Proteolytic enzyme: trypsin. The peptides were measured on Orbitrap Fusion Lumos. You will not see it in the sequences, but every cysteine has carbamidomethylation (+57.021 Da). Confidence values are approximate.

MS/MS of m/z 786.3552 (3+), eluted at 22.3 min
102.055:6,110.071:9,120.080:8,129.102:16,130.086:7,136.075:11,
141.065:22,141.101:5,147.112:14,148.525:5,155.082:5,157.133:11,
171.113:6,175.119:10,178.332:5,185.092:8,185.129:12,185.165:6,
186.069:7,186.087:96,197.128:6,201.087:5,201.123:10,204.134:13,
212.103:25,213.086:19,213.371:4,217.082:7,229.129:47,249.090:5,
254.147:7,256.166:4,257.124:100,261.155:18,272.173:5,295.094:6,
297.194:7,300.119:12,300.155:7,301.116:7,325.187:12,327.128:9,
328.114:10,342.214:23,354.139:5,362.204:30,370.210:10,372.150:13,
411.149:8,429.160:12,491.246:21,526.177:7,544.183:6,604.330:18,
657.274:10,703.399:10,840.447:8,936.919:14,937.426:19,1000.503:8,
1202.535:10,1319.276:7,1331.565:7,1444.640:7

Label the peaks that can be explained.
102.055 imm. E | 110.071 imm. H | 129.102 y1-H2O | 130.086 y1-NH3 | 147.112 y1 | 157.133 internal-AI-CO | 185.092 internal-DP-CO | 185.129 internal-AI | 186.087 b3 | 204.134 y2 | 213.086 internal-DP | 217.082 internal-SE | 229.129 a4 | 256.166 internal-AAI | 257.124 b4 | 261.155 y3 | 300.119 internal-PDS | 300.155 internal-AID | 328.114 internal-DPD | 342.214 a5 | 362.204 y4 | 370.210 b5 | 429.160 internal-PDSE | 491.246 y5 | 604.330 y6 | 703.399 y7 | 840.447 y8 | 936.919 y17²⁺ | 937.426 y17²⁺ M+1 | 1202.535 y11

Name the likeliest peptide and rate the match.
* GGAAIDPDSELEDSCHVLETGGK, 0.99